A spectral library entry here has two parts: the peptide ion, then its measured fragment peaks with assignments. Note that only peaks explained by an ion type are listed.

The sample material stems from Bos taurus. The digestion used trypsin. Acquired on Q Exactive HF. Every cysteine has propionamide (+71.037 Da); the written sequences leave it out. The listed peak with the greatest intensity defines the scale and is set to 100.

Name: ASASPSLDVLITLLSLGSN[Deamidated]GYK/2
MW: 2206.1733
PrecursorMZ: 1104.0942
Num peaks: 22
159.077 21 b2
185.092 26 SP internal
201.124 27 SL internal
212.104 36 b3-H2O
317.147 20 b4
367.199 27 y3
413.204 54 PSLD internal
482.224 40 y4
512.269 27 PSLDV internal
569.257 23 y5
626.280 57 y6
739.360 40 y7
826.390 93 y8
828.408 24 b9
939.487 70 y9
1052.553 50 y10
1153.611 100 y11
1266.687 84 y12
1379.764 77 y13
1478.834 28 y14
1593.877 36 y15
1891.015 27 y18
Posterior probability: 98%

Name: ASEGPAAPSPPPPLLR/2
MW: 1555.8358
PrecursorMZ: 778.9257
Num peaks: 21
169.098 2 PA internal
175.119 2 y1
226.119 3 GPA internal
240.134 5 PAA internal
274.103 2 SEG internal
297.155 5 GPAA internal
355.161 2 EGPA internal
424.182 3 b5-H2O
442.192 2 b5
487.296 2 y9 2+
495.220 7 b6-H2O
513.231 3 b6
556.273 2 a7
566.259 8 b7-H2O
584.264 10 b7
595.393 3 y5
692.450 3 y6
789.493 13 y7
876.525 4 y8
973.581 100 y9
1044.623 7 y10
Posterior probability: 99%

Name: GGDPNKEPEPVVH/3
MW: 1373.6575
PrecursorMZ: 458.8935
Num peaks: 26
102.055 17 immonium E
110.071 19 immonium H
115.050 35 b2
156.077 100 y1
173.055 8 GD internal
197.128 21 PV internal
199.107 14 EP-CO internal
212.102 18 PN internal
226.138 38 y4 2+
227.102 26 EP internal
230.077 30 b3
255.144 49 y2
296.196 12 PVV internal
339.184 15 y6 2+
340.197 14 PNK internal
354.214 7 y3
382.536 15 y10 3+
423.225 8 PEPV internal
451.269 71 y4
469.241 26 PNKE internal
522.290 8 PEPVV internal
562.300 12 y5-H2O
573.303 8 y10 2+
677.358 26 y6
680.299 10 b7-H2O
698.309 45 b7
Posterior probability: 99%

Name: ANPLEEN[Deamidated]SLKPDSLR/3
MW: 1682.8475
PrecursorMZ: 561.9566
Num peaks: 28
158.093 9 a2
169.061 35 b2-NH3
175.119 15 y1
183.149 60 PL-CO internal
186.087 40 b2
211.144 24 PL internal
294.161 18 y5 2+
340.187 16 PLE internal
358.207 9 y6 2+
375.235 22 y3
458.268 14 y8 2+
469.228 15 PLEE internal
500.262 73 y13 3+
515.780 23 y9 2+
571.293 12 y10-H2O 2+
580.300 25 y10 2+
584.254 12 PLEEN[Deamidated] internal
587.314 100 y5
635.815 21 y11-H2O 2+
644.821 48 y11 2+
701.363 45 y12 2+
715.406 12 y6
740.885 8 y13-H2O 2+
749.888 63 y13 2+
828.491 9 y7
915.526 19 y8
1030.544 17 y9
1288.626 8 y11
Posterior probability: 99%

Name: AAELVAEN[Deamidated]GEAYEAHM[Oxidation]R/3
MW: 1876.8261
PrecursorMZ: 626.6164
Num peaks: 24
136.076 55 immonium Y
143.081 79 b2
171.113 23 VA internal
175.119 48 y1
201.087 31 AE internal
213.161 20 LV internal
215.139 27 EL-CO internal
243.136 21 EL internal
272.124 100 b3
314.171 19 AEL internal
357.214 25 a4
385.210 41 b4
459.214 23 y3
540.237 22 y9 2+
597.747 40 y10 2+
653.262 20 y11-H2O 2+
659.295 22 y5
662.265 21 y11 2+
697.790 44 y12 2+
758.361 25 y6-CH4SO
822.360 38 y6
893.408 30 y7
1015.460 16 y9-CH4SO
1194.491 21 y10
Posterior probability: 90%
Could also be: AAELVAEN[Deamidated]GEAYEAH[Oxidation]MR 5%